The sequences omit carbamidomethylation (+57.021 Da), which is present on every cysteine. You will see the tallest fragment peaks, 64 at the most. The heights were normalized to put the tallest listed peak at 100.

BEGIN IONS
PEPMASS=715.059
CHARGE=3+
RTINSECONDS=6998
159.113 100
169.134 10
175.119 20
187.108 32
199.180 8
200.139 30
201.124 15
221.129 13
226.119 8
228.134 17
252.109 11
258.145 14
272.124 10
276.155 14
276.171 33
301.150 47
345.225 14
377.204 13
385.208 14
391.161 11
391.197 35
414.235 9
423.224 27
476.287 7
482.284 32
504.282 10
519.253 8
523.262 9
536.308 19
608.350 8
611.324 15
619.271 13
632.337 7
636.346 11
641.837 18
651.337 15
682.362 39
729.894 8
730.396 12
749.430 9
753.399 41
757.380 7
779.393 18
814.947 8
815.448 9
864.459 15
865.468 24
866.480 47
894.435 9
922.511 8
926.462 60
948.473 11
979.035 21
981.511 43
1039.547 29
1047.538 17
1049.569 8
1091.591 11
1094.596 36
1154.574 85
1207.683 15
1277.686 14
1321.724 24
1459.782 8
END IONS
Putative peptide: SVNITGLHNILDIAAEHGLR [99%]
PTMs: none; Formula: C93H155N29O29; Calculated mass: 2142.1546 Da; Cleavages seen: 16 of 19; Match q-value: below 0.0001; Protein: L-threonine 3-dehydrogenase, mitochondrial (tdh, A0A8P4K1G0); Order taken from the database: S1-V2, G6-L7, G18-L19
Assigned peaks: 159.113 a2 | 175.119 y1 | 187.108 b2 | 200.139 NI-CO internal | 228.134 NI internal | 252.109 HN internal | 272.124 AAE internal | 301.150 b3 | 345.225 y3 | 377.204 y7^2 | 385.208 IAAE internal | 414.235 b4 | 482.284 y4 | 611.324 y5 | 682.362 y6 | 729.894 y13^2 | 730.396 y13^2 M+1 | 753.399 y7 | 814.947 y15^2 | 815.448 y15^2 M+1 | 865.468 y16^2 | 866.480 y8 | 979.035 y18^2 | 981.511 y9 | 1049.569 b10 | 1094.596 y10 | 1207.683 y11 | 1277.686 b12 | 1321.724 y12

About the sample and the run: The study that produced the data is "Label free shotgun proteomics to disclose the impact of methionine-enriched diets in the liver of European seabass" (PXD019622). Sample species: Dicentrarchus labrax. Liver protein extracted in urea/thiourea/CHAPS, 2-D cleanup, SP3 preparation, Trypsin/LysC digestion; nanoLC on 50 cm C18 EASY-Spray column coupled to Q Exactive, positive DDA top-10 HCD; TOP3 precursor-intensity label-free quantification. Cleaved with trypsin. Instrument | Q Exactive.